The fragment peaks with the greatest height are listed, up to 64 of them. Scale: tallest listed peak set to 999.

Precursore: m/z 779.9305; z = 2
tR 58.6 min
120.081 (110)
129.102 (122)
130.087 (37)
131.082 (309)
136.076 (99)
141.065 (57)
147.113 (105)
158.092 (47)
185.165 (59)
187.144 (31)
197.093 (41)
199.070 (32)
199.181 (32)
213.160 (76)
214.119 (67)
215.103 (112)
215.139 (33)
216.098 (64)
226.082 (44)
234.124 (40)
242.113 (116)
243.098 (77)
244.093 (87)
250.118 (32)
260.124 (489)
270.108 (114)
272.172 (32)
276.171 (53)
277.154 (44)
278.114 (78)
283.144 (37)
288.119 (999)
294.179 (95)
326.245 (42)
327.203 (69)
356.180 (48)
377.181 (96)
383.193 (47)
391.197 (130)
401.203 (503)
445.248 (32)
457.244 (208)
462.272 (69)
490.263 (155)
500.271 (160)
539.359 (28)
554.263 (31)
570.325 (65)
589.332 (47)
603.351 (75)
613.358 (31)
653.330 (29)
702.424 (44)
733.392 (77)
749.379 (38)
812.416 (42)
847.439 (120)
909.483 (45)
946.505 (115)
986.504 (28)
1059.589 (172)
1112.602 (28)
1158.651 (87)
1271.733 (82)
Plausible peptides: {"(+57.02)-TELVLVNYIYFK": "60%", "TE(+57.02)LVLVNYIYFK": "15%"}
Observed mass: 1557.846 Da
Assigned peaks (top candidate): 120.081: imm(F), 129.102: y1-H2O+, 130.087: y1-NH3+, 131.082: a1+, 136.076: imm(Y), 147.113: y1+, 185.165: internal LV-CO, 213.160: internal LV, 214.119: internal VN, 250.118: internal NY-CO, 260.124: a2+, 270.108: b2-H2O+, 276.171: y2-H2O+, 277.154: y2-NH3+, 278.114: internal NY, 288.119: b2+, 294.179: y2+, 326.245: internal LVL, 327.203: internal LVN, 377.181: internal VNY, 383.193: b3-H2O+, 391.197: internal NYI, 401.203: b3+, 457.244: y3+, 490.263: internal LVNY, 500.271: b4+, 554.263: internal NYIY, 570.325: y4+, 613.358: b5+, 733.392: y5+, 847.439: y6+, 946.505: y7+, 1059.589: y8+, 1158.651: y9+, 1271.733: y10+

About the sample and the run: Digested with trypsin. Peptides were fragmented with HCD and the spectra were recorded on Q Exactive HF.